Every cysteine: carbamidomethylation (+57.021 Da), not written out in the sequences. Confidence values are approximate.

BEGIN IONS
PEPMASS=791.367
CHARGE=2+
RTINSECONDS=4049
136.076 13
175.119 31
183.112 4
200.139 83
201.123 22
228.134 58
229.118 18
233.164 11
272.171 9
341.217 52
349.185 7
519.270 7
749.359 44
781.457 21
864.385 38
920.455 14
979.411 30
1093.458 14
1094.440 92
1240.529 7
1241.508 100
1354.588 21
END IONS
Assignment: NLLFN[Deamidated]DN[Deamidated]TECLAR
Assignment confidence: 98%
Share of listed intensity explained: 80%
Bond coverage: 8 of 12
Source protein: Lactotransferrin (LTF, P02788)
Organism: Homo sapiens
Residues the ladder does not order: N1-L2, T8-E9, C10-A12
Matched peaks:
175.119	y1
519.270	y4
749.359	y6
864.385	y7
979.411	y8
1094.440	y9
1241.508	y10
1354.588	y11
228.134	b2
341.217	b3
200.139	a2

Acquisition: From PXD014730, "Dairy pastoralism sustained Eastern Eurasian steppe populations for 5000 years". Sample source (organism): Homo sapiens. Proteolysis was carried out with trypsin. The spectra were recorded on Q Exactive.